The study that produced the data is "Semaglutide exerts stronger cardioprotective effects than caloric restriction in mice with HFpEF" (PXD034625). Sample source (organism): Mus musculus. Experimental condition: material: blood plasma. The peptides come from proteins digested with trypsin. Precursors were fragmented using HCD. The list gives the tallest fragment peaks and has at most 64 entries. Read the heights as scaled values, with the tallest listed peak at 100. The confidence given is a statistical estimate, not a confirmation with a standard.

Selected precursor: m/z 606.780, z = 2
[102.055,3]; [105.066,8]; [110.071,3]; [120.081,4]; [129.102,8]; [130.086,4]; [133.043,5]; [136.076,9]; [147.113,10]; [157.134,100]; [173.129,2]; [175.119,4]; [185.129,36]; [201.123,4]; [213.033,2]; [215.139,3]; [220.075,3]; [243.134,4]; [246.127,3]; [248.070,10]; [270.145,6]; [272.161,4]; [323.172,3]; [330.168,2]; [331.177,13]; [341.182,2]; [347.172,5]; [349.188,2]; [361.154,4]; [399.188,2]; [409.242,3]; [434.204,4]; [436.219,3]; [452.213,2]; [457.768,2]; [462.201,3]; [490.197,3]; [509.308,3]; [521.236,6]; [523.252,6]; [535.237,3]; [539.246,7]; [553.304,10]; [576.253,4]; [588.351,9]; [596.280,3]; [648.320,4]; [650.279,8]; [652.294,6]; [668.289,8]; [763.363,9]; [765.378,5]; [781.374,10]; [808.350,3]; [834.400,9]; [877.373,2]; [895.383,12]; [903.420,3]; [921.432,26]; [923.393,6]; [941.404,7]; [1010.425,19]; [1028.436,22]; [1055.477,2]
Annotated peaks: 147.113: y1 +K, 452.213: y3 +SW(+31.99), 539.246: y4 +S, 668.289: y5 +E, 781.374: y6 +L, 941.404: y7 +C(+57.02), 1028.436: y8 +S, 185.129: b2 +AL, 272.161: b3 +S, 129.102: y1-H2O, 130.086: y1-NH3, 347.172: y2-H2O, 434.204: y3-H2O, 521.236: y4-H2O, 650.279: y5-H2O, 763.363: y6-H2O, 923.393: y7-H2O, 462.201: y7-H2O(2+), 1010.425: y8-H2O, 157.134: a2, 173.129: internal LS-CO, 201.123: internal LS, 215.139: internal LE-CO, 220.075: internal SC(+57.02)-CO, 243.134: internal LE, 248.070: internal SC(+57.02), 330.168: internal LES, 361.154: internal LSC(+57.02), 490.197: internal SC(+57.02)LE, 102.055: Imm-E, 133.043: Imm-C(cam)
Peptide call: ALSC(+57.02)LESSW(+31.99)K
Confidence in the match: 90%
Modifications: carbamidomethylation on C4 and dioxidation on W9 | Chemical formula: C51H81N13O19S | Intensity explained: 64% | Bonds covered: 7 of 9 | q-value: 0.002 | Measured neutral mass: 1211.545 Da